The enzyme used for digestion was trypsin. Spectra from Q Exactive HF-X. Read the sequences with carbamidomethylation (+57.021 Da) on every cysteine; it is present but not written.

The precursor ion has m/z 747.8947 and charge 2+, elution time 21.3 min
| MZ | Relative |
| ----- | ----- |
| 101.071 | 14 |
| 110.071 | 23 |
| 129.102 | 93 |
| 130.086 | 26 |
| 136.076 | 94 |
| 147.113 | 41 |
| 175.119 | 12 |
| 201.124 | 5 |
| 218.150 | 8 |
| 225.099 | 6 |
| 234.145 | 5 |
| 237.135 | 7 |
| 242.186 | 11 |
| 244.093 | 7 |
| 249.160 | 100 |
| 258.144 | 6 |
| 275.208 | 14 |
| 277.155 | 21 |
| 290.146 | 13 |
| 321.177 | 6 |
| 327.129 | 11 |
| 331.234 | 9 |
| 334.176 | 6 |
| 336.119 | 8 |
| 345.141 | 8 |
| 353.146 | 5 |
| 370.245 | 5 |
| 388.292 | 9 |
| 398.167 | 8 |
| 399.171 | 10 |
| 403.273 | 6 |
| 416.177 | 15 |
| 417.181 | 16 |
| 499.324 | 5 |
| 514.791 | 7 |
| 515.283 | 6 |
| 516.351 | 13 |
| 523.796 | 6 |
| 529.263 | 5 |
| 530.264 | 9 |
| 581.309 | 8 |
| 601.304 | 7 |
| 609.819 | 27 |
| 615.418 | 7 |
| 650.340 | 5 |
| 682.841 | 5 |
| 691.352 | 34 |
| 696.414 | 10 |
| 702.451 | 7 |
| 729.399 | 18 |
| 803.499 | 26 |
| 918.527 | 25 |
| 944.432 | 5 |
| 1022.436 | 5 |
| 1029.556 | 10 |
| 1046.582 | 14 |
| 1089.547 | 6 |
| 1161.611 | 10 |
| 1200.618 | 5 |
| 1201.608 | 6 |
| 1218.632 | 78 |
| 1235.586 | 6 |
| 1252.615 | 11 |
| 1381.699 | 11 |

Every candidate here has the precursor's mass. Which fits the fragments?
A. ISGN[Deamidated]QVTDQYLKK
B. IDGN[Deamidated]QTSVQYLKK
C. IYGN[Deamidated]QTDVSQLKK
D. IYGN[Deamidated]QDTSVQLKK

D = IYGN[Deamidated]QDTSVQLKK.

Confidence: 99%
Fragment annotation:
- Imm-Q, 101.071
- y1-H2O, 129.102
- y1-NH3, 130.086
- Imm-Y, 136.076
- y1, 147.113
- internal-LK, 242.186
- internal-N[Deamidated]Q, 244.093
- a2, 249.160
- y2, 275.208
- b2, 277.155
- internal-QDT-H2O, 327.129
- b3, 334.176
- internal-YGN[Deamidated], 336.119
- internal-QDT, 345.141
- internal-QLK, 370.245
- y3, 388.292
- y4-NH3, 499.324
- y9-H2O^2+, 514.791
- y9-NH3^2+, 515.283
- y4, 516.351
- y9^2+, 523.796
- y10^2+, 581.309
- y11-NH3^2+, 601.304
- y11^2+, 609.819
- y5, 615.418
- y12-NH3^2+, 682.841
- y12^2+, 691.352
- y6, 702.451
- y7, 803.499
- y8, 918.527
- y9-NH3, 1029.556
- y9, 1046.582
- y10, 1161.611
- y11-H2O, 1200.618
- y11-NH3, 1201.608
- y11, 1218.632
- y12, 1381.699